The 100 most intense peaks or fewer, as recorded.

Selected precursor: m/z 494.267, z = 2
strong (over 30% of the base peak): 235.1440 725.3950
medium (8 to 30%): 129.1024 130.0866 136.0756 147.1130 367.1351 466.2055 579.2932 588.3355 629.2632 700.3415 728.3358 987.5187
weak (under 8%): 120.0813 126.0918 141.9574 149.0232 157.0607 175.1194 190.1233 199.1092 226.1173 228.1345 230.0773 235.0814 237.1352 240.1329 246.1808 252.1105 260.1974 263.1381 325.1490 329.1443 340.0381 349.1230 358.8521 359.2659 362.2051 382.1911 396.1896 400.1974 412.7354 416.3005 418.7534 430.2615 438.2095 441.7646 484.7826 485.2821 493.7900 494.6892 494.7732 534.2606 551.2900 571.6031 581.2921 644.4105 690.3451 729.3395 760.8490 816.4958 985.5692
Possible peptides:
  YVHNDVIK | 99%
Mods: none | Source protein: Surface protein P113 (P113, Q8ILP3) | Protein positions: 23-30 | Precursor neutral mass: 986.519 Da | Order not fixed by the main ion series: N4-D5
Identified fragments: 147.1130 is y1, 260.1974 is y2, 359.2659 is y3, 588.3355 is y5, 725.3950 is y6, 412.7354 is y7++, 263.1381 is b2, 400.1974 is b3, 629.2632 is b5, 728.3358 is b6, 129.1024 is y1-H2O, 130.0866 is y1-NH3, 382.1911 is b3-H2O, 235.1440 is a2, 700.3415 is a6, 230.0773 is internal ND, 237.1352 is internal VH, 252.1105 is internal HN, 329.1443 is internal NDV, 367.1351 is internal HND, 466.2055 is internal VHND, 136.0756 is Y immonium, 729.3395 is b6 isotope

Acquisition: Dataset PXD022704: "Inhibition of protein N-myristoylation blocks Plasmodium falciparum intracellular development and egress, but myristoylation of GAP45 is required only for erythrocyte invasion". The analysed material came from Plasmodium falciparum 3D7. Sample details: strain: 3D7; material: schizont-stage parasites (saponin-lysed infected erythrocytes); treatment: vehicle (DMSO); time: 11 hours labelling, 34 to 45 hours post-invasion; medium: RPMI 1640 with Albumax II; extract: YnMyr-labelled proteins, neutravidin enriched. Proteolysis was carried out with trypsin. Measured on Q Exactive.